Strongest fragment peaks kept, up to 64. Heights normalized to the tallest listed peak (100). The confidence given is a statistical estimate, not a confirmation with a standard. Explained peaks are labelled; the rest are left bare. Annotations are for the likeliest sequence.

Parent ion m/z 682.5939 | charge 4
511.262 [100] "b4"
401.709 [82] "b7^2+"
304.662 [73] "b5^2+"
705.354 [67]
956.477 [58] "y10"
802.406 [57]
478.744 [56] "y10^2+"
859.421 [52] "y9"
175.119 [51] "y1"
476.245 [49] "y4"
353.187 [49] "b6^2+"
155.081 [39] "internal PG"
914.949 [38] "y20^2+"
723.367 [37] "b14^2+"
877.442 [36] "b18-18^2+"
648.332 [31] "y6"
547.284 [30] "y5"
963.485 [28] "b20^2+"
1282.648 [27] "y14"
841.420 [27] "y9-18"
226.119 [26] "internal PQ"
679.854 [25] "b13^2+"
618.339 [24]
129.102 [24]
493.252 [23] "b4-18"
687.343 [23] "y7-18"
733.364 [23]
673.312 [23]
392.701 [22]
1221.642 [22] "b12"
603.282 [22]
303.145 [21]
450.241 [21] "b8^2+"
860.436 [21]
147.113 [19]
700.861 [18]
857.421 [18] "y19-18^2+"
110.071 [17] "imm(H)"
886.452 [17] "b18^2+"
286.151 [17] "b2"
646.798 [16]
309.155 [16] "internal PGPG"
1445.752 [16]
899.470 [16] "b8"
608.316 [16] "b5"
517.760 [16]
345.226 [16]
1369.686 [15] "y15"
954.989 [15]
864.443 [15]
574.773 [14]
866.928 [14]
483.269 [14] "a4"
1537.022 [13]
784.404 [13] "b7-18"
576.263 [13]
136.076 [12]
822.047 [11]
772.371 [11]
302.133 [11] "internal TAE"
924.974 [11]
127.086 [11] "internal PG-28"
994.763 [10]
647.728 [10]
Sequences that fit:
1. Q(deam)RPQPPPPPPGAHSPGATPGPGTATAER (0.90)
2. QRPQ(deam)PPPPPPGAHSPGATPGPGTATAER (0.05)
The doubt is over which residue is modified.
Mods: deamidation on Q1
Formula: C118H183N37O38
Theoretical neutral mass: 2726.3525 Da
Explained intensity: 68%
Bond coverage: 16 of 27
Source protein: Synapsin-1 (SYN1, P17600)
Precursor neutral mass: 2726.346 Da

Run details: The sample was obtained from Homo sapiens. Recorded for this sample: clinical group: histologically normal; time: adult; material: frontal cortex; extract: basic reversed-phase peptide fractionation; method: basic reversed-phase fractionation, LTQ Orbitrap Elite; fraction: 18. Fragmentation mode: HCD.